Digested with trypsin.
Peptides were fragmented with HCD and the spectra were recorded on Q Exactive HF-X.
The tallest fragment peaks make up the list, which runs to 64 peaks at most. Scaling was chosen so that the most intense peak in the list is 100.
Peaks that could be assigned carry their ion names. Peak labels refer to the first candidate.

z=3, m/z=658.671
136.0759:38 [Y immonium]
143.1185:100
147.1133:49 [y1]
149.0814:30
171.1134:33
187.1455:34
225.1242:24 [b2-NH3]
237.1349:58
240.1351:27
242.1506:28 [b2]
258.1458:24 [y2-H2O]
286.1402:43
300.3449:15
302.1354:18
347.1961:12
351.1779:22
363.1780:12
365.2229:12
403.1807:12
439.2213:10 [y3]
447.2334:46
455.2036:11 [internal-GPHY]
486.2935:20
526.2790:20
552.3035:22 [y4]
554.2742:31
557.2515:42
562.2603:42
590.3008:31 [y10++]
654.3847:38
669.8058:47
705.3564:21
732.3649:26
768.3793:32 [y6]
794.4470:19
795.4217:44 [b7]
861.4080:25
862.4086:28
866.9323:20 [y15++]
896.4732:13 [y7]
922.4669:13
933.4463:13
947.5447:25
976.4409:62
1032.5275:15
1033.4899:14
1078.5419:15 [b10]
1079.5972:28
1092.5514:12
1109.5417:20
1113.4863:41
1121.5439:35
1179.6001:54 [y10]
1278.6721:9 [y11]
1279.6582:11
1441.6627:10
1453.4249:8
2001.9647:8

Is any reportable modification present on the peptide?
No reportable modification.

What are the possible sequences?
- IQGPHYVPGEKTDLYEK | 0.99